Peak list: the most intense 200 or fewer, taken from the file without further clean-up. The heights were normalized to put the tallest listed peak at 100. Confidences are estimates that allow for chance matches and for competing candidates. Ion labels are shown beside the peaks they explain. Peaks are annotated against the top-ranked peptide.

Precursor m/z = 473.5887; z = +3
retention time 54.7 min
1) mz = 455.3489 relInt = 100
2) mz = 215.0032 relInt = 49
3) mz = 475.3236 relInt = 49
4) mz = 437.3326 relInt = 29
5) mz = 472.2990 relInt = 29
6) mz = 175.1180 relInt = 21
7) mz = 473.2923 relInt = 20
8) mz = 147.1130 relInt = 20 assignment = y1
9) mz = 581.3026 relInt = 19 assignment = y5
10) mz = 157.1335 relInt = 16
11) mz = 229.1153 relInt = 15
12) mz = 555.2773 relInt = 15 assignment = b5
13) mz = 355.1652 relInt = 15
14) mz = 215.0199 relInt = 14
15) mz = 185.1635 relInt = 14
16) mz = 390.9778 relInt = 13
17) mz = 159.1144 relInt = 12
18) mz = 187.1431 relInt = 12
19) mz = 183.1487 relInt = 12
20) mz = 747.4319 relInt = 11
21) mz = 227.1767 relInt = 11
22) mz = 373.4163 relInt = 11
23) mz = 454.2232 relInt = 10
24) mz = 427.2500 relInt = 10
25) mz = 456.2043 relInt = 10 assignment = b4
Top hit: TPEQVALVEAYAK
Reliability: good
Modifications: none; Molecular formula: C64H103N15O21; Error: -0.7 ppm; Explained intensity: 12%; Bonds covered: 4 of 12; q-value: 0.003; Protein: Aconitate hydratase A (acn, O53166); Species: Mycobacterium tuberculosis; Precursor neutral mass: 1417.744 Da; Order not fixed by the main ion series: T1-Q4, A6-V8, E9-A12

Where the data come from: The origin of the sample is Mycobacterium tuberculosis. Recorded for this sample: material: cells; medium: Middlebrook 7H9 with OADC; extract: whole-cell lysate, in-gel trypsin digest. Protease used: trypsin. What were the spectra measured on? Q Exactive.